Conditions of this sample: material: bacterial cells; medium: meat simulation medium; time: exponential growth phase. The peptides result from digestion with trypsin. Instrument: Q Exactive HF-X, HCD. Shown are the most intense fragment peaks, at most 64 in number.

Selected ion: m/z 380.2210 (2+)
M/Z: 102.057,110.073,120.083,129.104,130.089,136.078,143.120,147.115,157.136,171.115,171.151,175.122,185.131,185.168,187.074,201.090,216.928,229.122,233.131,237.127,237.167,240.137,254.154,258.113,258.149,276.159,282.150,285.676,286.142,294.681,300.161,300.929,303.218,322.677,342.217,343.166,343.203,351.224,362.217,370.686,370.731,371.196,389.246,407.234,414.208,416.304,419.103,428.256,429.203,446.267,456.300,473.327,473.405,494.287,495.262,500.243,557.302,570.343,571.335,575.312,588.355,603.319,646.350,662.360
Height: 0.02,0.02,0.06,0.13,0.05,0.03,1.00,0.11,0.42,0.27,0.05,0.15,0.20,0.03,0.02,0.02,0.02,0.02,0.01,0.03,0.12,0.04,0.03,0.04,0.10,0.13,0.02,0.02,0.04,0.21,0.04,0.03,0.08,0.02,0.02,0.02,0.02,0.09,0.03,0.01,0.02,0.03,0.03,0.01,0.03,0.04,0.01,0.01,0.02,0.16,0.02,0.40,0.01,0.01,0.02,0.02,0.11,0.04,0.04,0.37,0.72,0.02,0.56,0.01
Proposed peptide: LAEGIEK (99%)
Modified residues: none
Molecular formula: C33H58N8O12
Monoisotopic mass: 758.4174 Da
Precursor mass error: +13.2 ppm
Bonds covered: 6 of 6
Neutral mass: 758.427 Da
Annotated peaks: imm(E) 102.057, y1-18 129.104, y1-17 130.089, y1 147.115, a2 157.136, b2 185.131, int AEG 258.113, y2-18 258.149, y2 276.159, int EGI-18 282.150, int EGI 300.161, a4 343.203, b4 371.196, y3 389.246, y4-18 428.256, int EGIE 429.203, y4 446.267, y5-18 557.302, y5 575.312, y6 646.350